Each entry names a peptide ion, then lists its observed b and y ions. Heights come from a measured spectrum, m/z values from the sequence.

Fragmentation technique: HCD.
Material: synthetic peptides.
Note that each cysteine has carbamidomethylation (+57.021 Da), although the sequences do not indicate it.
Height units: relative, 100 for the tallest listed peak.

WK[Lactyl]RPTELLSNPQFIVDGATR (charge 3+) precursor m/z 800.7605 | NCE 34
• 175.119/36 (y1)
• 272.156/11 (b3^2+)
• 404.225/63 (y4)
• 435.727/12 (b6^2+)
• 492.269/20 (b7^2+)
• 519.252/31 (y5)
• 543.304/6 (b3)
• 548.811/6 (b8^2+)
• 552.296/32 (y10^2+)
• 618.321/52 (y6)
• 649.349/6 (b10^2+)
• 731.405/52 (y7)
• 741.404/4 (b5)
• 835.438/7 (b13^2+)
• 870.447/20 (b6)
• 878.473/100 (y8)
• 983.531/35 (b7)
• 1006.532/20 (y9)
• 1007.539/13 (y18^2+)
• 1096.615/23 (b8)
• 1103.584/79 (y10)
• 1183.647/16 (b9)
• 1217.627/11 (y11)
• 1297.690/62 (b10)
• 1304.659/15 (y12)

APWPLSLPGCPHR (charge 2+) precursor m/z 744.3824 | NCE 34
• 169.097/31 (b2)
• 175.119/40 (y1)
• 355.176/10 (b3)
• 409.231/10 (y3)
• 567.298/8 (y10^2+)
• 723.336/53 (y6)
• 836.420/12 (y7)
• 923.452/26 (y8)
• 1036.536/12 (y9)
• 1176.587/100 (b11)
• 1319.668/21 (y11)

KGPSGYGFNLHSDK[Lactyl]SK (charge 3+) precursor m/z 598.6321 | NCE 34
• 147.113/100 (y1)
• 186.124/13 (b2)
• 234.145/20 (y2)
• 387.193/53 (y6^2+)
• 434.261/28 (y3)
• 511.259/13 (b10^2+)
• 549.288/14 (y4)
• 579.788/11 (b11^2+)
• 590.293/21 (b6)
• 602.801/12 (y10^2+)
• 636.320/94 (y5)
• 647.315/27 (b7)
• 712.844/24 (y12^2+)
• 756.360/23 (y13^2+)
• 773.379/80 (y6)
• 794.383/34 (b8)
• 804.886/23 (y14^2+)
• 824.392/8 (b15^2+)
• 833.397/28 (y15^2+)
• 886.463/11 (y7)
• 908.426/52 (b9)
• 1000.506/17 (y8)
• 1021.510/31 (b10)
• 1204.596/21 (y10)
• 1511.713/9 (y13)

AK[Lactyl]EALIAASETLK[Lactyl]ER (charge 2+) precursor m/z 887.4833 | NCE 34
• 175.119/21 (y1)
• 272.160/44 (b2)
• 304.162/4 (y2)
• 401.203/41 (b3)
• 472.240/30 (b4)
• 504.278/11 (y3)
• 585.324/20 (b5)
• 617.362/3 (y4)
• 698.408/5 (b6)
• 718.409/13 (y5)
• 769.445/2 (b7)
• 847.452/10 (y6)
• 934.484/34 (y7)
• 1005.521/49 (y8)
• 1076.558/100 (y9)
• 1189.642/66 (y10)
• 1302.726/24 (y11)
• 1373.763/18 (y12)
• 1502.806/21 (y13)

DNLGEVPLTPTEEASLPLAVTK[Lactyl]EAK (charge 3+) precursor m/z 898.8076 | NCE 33
• 147.113/12 (y1)
• 218.150/12 (y2)
• 230.077/37 (b2)
• 343.161/16 (b3)
• 400.183/6 (b4)
• 514.803/15 (y9^2+)
• 529.225/22 (b5)
• 547.309/9 (y4)
• 628.294/13 (b6)
• 648.356/15 (y5)
• 747.425/16 (y6)
• 818.462/21 (y7)
• 931.546/9 (y8)
• 939.478/6 (b9)
• 1028.599/100 (y9)
• 1228.715/11 (y11)
• 1755.938/6 (y16)

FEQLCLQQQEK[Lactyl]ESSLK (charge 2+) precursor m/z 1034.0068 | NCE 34
• 147.113/31 (y1)
• 260.197/16 (y2)
• 277.118/54 (b2)
• 347.229/22 (y3)
• 405.177/100 (b3)
• 434.261/51 (y4)
• 518.261/27 (b4)
• 563.304/36 (y5)
• 763.420/37 (y6)
• 892.462/35 (y7)
• 1020.521/22 (y8)
• 1148.579/39 (y9)
• 1276.638/50 (y10)
• 1389.722/45 (y11)

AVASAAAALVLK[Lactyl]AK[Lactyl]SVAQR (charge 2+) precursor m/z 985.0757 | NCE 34
• 171.113/12 (b2)
• 175.119/21 (y1)
• 242.150/8 (b3)
• 303.178/11 (y2)
• 329.182/5 (b4)
• 374.215/29 (y3)
• 400.219/10 (b5)
• 471.256/16 (b6)
• 473.283/12 (y4)
• 542.293/22 (b7)
• 560.315/42 (y5)
• 613.330/25 (b8)
• 726.414/20 (b9)
• 760.431/33 (y6)
• 825.483/12 (b10)
• 831.468/65 (y7)
• 938.567/4 (b11)
• 1031.584/76 (y8)
• 1138.683/2 (b12)
• 1144.668/100 (y9)
• 1243.737/86 (y10)
• 1356.821/61 (y11)
• 1409.836/1 (b14)
• 1427.858/58 (y12)
• 1498.895/41 (y13)
• 1569.932/26 (y14)
• 1640.969/7 (y15)
• 1728.001/4 (y16)
• 1799.039/2 (y17)

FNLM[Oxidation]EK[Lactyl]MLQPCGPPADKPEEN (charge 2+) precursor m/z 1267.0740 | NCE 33
• 262.119/100 (b2)
• 375.203/69 (b3)
• 488.199/45 (y4)
• 616.294/46 (y5)
• 731.321/18 (y6)
• 899.411/24 (y8)
• 982.437/23 (b7)
• 996.463/59 (y9)
• 1053.485/42 (y10)
• 1095.521/17 (b8)

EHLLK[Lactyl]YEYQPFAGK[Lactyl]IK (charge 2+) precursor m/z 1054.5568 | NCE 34
• 147.113/14 (y1)
• 260.197/9 (y2)
• 267.109/79 (b2)
• 380.193/100 (b3)
• 460.313/10 (y3)
• 493.277/19 (b4)
• 517.334/23 (y4)
• 588.372/12 (y5)
• 693.393/10 (b5)
• 832.493/46 (y7)
• 1148.562/8 (b8)

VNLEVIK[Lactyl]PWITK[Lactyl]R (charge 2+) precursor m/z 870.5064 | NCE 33
• 175.119/18 (y1)
• 214.119/31 (b2)
• 327.203/13 (b3)
• 375.235/4 (y2)
• 456.245/21 (b4)
• 476.283/8 (y3)
• 555.314/7 (b5)
• 589.367/4 (y4)
• 775.446/3 (y5)
• 872.499/100 (y6)
• 1072.615/42 (y7)
• 1185.699/46 (y8)
• 1284.767/22 (y9)
• 1413.810/15 (y10)
• 1526.894/3 (y11)

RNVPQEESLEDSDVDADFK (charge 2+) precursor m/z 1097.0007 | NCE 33
• 147.113/37 (y1)
• 271.151/9 (b2)
• 294.181/100 (y2)
• 370.220/37 (b3)
• 409.208/25 (y3)
• 480.245/35 (y4)
• 595.272/27 (y5)
• 595.331/13 (b5)
• 694.341/23 (y6)
• 724.374/15 (b6)
• 853.416/30 (b7)
• 896.400/11 (y8)
• 940.448/14 (b8)
• 1053.532/22 (b9)
• 1182.575/28 (b10)
• 1297.602/49 (b11)
• 1499.661/60 (b13)
• 1598.729/9 (b14)
• 1713.756/34 (b15)
• 1784.793/10 (b16)
• 1899.820/37 (b17)

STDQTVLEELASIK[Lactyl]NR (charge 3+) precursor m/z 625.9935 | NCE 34
• 175.119/24 (y1)
• 189.087/9 (b2)
• 289.162/12 (y2)
• 301.685/7 (y4^2+)
• 345.201/5 (y5^2+)
• 432.173/6 (b4)
• 489.278/59 (y3)
• 602.362/27 (y4)
• 632.289/12 (b6)
• 689.394/100 (y5)
• 760.431/82 (y6)
• 873.515/21 (y7)
• 874.415/20 (b8)
• 1002.558/7 (y8)
• 1003.458/11 (b9)
• 1131.600/7 (y9)
• 1244.684/8 (y10)